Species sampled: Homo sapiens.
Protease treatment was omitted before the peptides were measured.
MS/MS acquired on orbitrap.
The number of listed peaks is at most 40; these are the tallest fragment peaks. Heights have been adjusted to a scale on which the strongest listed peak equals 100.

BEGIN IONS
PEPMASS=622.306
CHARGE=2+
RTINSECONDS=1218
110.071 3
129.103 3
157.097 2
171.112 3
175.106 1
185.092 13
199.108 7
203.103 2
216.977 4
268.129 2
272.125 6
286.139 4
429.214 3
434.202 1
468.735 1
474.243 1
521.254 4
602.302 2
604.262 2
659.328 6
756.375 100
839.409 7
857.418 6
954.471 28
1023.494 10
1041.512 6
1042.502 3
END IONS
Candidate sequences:
1) TTSPTPGGAGGGQR | 0.99
Theoretical neutral mass: 1242.5953 Da | Matched intensity: 92% | Backbone bonds with an ion: 7 of 13 | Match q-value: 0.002 | Neutral mass: 1242.597 Da
Matched peaks:
474.243,y5
602.302,y7
659.328,y8
756.375,y9
857.418,y10
429.214,y10²⁺
954.471,y11
1041.512,y12
521.254,y12²⁺
203.103,b2
839.409,y10-H2O
468.735,y11-H2O²⁺
1023.494,y12-H2O
185.092,b2-H2O
272.125,b3-H2O
175.106,a2
171.112,PT-CO internal
199.108,PT internal
268.129,TSP-H2O internal
286.139,TSP internal